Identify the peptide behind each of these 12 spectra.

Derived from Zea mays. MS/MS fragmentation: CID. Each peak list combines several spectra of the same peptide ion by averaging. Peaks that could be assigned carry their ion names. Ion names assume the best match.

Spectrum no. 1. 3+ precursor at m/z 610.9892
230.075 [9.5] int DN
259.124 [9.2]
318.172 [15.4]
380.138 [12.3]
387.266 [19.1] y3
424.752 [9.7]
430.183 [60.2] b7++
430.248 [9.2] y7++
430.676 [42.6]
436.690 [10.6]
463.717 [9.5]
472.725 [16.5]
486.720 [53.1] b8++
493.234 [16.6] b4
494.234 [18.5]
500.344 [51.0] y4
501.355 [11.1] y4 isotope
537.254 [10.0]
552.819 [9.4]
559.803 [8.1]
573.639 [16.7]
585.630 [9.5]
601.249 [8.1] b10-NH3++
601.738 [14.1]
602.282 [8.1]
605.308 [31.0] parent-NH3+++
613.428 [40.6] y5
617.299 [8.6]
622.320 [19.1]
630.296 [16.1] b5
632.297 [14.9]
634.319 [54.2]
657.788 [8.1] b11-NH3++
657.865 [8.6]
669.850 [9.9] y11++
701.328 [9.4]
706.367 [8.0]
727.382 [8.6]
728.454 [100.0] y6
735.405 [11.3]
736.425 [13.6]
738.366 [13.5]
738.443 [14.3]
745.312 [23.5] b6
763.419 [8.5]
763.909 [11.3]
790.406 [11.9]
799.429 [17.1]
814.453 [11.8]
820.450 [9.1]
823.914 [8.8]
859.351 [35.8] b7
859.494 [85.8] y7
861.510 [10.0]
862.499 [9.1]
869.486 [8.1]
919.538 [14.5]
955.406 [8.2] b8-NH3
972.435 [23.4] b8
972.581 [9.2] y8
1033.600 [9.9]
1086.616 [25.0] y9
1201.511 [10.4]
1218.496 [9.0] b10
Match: [+42.0106]-AHELHDNLMDLILVR
ID confidence: secure, 99%
Chemical formula: C80H131N23O24S
Residues the ladder does not order: A1-L4, L13-R15

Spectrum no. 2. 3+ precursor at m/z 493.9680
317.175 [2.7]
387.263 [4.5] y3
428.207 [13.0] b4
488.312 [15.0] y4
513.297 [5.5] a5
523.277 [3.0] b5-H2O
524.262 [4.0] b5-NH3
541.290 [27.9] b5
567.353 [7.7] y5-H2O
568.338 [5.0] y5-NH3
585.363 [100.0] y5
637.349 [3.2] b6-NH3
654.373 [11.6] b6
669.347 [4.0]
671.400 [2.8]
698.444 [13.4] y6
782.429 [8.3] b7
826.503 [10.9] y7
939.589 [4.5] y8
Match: AIDQIIQIPTVLR
ID confidence: secure, 99%
Chemical formula: C67H118N18O19
Residues the ladder does not order: A1-Q4, V11-R13

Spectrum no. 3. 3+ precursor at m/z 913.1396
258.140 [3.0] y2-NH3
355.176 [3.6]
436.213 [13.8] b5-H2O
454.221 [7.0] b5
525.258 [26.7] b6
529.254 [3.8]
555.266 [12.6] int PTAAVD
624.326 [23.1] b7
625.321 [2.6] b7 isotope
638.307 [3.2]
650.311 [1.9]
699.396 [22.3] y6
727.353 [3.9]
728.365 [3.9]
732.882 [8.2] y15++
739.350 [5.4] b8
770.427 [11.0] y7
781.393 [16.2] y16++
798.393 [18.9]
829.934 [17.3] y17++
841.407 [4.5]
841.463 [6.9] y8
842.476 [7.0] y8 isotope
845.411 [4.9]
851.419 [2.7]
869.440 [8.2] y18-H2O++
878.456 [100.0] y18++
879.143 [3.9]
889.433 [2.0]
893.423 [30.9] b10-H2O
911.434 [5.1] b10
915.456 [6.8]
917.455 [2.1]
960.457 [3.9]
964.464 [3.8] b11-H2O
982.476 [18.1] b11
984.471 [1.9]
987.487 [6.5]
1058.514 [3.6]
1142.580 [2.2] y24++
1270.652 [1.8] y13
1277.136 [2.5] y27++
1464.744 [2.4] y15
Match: [+42.0106]-AAPTAAVDTAAPPPPPSAEAAAAPVLDQK
ID confidence: secure, 99%
Chemical formula: C121H193N31O41
Residues the ladder does not order: A1-A2, P3-A5, T9-A10, S17-A21, P24-K29

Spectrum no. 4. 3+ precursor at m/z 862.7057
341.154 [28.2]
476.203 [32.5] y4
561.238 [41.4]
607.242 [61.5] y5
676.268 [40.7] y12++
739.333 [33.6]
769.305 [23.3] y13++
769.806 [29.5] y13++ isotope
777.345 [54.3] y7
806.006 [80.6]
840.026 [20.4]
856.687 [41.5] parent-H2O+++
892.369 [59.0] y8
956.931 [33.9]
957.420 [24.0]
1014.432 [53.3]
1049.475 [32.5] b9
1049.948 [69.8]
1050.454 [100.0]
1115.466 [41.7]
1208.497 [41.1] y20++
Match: AVYAC[+57.0215]SHLFWTDDQDGIMDGER
ID confidence: probable, 90%
Chemical formula: C111H160N30O38S2
Residues the ladder does not order: A1-V2, Y3-F9, T11-Q14, G16-I17, D19-R22

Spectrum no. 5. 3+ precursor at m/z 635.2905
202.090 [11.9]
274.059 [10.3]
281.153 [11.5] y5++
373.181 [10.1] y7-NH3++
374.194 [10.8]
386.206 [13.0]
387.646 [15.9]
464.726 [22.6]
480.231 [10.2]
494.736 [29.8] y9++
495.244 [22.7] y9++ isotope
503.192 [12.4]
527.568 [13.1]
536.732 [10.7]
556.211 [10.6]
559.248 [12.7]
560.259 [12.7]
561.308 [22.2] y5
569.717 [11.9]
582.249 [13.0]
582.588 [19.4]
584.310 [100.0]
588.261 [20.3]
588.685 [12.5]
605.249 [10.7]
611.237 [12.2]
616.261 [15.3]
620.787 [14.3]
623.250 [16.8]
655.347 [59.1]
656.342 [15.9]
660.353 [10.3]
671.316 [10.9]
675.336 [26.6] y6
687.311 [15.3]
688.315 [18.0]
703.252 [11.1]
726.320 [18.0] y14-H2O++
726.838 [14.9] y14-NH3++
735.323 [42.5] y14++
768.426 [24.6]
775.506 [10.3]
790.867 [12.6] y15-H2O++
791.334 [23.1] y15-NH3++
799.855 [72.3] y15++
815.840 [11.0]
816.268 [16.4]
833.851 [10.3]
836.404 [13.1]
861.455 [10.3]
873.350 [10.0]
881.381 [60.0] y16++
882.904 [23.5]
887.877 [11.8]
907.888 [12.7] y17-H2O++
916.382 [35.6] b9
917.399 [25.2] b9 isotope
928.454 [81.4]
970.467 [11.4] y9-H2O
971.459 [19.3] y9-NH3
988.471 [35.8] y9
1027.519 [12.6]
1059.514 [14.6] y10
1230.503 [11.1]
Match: AAYEESGHAPESNPFAAR
ID confidence: probable, 90%
Chemical formula: C82H118N24O29
Residues the ladder does not order: E5-H8, P10-S12, P14-R18

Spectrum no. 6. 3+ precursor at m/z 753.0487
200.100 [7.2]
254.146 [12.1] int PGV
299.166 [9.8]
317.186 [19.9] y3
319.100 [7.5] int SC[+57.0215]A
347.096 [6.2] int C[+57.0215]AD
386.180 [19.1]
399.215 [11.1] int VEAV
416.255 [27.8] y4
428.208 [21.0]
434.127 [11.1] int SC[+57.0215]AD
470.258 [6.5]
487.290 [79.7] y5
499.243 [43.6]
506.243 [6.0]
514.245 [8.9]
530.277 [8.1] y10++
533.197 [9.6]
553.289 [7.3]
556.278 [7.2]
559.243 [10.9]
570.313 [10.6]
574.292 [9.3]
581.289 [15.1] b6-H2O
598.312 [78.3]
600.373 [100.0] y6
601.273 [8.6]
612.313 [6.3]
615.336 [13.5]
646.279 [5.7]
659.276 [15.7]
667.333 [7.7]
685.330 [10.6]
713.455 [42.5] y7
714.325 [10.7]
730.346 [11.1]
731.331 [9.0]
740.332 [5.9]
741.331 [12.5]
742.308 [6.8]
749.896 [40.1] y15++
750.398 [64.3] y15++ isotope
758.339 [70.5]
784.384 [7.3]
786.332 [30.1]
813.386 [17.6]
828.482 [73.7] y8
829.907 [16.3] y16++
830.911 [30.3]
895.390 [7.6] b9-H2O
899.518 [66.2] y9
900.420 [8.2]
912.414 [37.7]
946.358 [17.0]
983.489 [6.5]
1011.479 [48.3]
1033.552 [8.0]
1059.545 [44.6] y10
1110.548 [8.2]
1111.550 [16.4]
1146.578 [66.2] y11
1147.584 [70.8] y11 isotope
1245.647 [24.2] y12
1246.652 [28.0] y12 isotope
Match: AQ[+0.9840]VEAVC[+57.0215]PGVVSC[+57.0215]ADILAVAAR
ID confidence: secure, 99%
Chemical formula: C95H161N27O32S2
Residues the ladder does not order: A1-V6, P8-V10, A20-R22

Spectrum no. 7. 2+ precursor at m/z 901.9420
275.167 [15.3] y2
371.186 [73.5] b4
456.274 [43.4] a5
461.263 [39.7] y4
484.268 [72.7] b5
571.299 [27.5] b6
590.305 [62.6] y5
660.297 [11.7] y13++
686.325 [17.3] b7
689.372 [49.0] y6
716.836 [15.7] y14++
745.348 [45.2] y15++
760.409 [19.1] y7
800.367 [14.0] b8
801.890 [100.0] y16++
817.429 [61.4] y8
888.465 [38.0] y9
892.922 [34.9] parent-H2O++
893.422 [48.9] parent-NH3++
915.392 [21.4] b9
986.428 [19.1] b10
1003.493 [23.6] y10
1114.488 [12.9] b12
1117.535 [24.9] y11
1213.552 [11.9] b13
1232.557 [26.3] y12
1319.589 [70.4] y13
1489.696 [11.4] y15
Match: AEIGISDNDAGAVESVQK
ID confidence: secure, 99%
Chemical formula: C74H123N21O31
Residues the ladder does not order: A1-E2, S15-V16, Q17-K18

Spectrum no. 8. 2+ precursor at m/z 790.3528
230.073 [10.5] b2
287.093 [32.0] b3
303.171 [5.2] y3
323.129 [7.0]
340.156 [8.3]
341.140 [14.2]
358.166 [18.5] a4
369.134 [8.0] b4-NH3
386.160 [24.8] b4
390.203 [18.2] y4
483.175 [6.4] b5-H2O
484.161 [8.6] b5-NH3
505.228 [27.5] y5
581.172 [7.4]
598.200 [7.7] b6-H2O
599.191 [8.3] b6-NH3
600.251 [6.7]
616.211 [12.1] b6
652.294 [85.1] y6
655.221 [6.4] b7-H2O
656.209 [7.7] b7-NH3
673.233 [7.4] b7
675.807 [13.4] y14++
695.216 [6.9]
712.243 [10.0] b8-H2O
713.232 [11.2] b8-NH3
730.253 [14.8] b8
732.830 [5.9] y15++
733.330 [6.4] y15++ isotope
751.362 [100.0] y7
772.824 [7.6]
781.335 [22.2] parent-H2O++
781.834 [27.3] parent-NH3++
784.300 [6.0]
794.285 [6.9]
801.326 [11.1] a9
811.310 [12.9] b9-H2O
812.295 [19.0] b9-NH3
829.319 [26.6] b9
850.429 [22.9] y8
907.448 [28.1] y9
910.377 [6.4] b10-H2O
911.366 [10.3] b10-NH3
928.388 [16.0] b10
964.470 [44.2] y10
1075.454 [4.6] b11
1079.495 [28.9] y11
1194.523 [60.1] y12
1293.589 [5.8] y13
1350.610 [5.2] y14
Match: DNGVDDGGVVFDSGAR
ID confidence: secure, 99%
Chemical formula: C64H98N20O27
Residues the ladder does not order: G14-R16

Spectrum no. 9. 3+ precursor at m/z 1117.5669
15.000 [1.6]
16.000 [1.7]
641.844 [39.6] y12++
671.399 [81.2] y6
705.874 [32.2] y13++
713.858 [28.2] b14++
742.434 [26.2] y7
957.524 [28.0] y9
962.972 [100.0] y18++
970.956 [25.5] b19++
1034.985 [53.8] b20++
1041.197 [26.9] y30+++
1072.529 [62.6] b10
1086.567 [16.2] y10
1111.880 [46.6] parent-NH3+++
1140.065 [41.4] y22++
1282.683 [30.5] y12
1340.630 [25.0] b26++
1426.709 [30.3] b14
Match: DNPPDLAHLVPTGVPNSSEQPVENTAPTNVLK
ID confidence: probable, 90%
Chemical formula: C145H232N40O51
Residues the ladder does not order: D1-N2, P3-V10, P11-V14, P15-E19, P21-V22, N24-T25, P27-K32

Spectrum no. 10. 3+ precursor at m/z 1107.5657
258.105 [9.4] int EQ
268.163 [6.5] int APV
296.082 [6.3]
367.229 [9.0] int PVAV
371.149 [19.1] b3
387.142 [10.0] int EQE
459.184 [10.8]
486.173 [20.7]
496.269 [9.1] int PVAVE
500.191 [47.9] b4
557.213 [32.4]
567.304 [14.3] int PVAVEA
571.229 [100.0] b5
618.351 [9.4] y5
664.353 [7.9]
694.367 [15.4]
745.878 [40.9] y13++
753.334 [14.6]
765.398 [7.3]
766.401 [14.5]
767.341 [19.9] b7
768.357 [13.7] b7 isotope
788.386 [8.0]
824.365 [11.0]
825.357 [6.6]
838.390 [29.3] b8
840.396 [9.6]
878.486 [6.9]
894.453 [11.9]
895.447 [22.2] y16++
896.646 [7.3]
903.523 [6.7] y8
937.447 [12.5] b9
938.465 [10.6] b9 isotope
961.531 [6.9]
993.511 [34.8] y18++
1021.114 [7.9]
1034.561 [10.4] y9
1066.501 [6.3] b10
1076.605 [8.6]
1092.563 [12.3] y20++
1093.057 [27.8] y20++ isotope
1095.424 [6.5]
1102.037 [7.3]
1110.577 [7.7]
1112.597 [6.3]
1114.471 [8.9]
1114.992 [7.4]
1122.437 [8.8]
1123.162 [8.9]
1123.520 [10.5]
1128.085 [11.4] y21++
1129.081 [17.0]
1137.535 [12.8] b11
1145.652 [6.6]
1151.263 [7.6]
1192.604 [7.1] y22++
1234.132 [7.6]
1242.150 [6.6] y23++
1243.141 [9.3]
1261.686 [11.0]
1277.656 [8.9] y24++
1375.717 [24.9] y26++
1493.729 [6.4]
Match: [+42.0106]-AEQEAPVAVEAPTPVLGEPMDLMTALQLVMK
ID confidence: probable, 90%
Chemical formula: C146H242N34O47S3
Residues the ladder does not order: A1-Q3, P6-V7, P12-T13, P14-V15, L16-E18, P19-L22, T24-L26, Q27-K31

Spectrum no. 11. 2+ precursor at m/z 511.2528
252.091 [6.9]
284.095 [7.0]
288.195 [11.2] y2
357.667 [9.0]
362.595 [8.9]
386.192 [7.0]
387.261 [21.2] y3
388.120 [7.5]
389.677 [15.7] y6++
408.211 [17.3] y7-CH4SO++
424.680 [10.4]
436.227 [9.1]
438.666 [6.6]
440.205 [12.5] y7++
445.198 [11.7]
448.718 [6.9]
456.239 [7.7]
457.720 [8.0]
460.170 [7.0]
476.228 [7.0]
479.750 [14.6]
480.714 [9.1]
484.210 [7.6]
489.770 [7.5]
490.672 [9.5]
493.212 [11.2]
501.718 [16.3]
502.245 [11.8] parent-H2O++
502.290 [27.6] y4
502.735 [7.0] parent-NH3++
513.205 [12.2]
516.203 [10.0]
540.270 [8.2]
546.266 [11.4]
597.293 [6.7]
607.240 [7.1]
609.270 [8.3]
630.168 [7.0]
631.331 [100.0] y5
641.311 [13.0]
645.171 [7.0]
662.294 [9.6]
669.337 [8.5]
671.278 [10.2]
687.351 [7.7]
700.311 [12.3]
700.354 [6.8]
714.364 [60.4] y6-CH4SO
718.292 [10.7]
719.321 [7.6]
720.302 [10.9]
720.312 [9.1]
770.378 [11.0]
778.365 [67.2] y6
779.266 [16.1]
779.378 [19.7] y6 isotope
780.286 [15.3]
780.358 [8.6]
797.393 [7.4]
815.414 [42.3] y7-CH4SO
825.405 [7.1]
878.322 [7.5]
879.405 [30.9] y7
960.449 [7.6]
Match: AATM[+15.9949]EDVLR
ID confidence: secure, 99%
Chemical formula: C41H72N12O16S
Residues the ladder does not order: L8-R9

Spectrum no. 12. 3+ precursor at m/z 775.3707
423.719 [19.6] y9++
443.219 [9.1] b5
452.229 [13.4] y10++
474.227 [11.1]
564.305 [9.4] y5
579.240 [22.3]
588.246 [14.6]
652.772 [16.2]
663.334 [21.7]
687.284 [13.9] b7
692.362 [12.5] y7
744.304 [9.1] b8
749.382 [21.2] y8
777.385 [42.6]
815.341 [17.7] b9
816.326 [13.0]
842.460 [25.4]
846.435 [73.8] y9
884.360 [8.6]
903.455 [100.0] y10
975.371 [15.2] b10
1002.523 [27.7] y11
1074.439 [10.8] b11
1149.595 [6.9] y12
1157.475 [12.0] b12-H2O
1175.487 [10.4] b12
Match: AAAQTEDGAC[+57.0215]VTFVGPGGAGNFVK
ID confidence: secure, 99%
Chemical formula: C100H154N28O34S
Residues the ladder does not order: A1-T5, E6-D7, G18-A19, G20-K24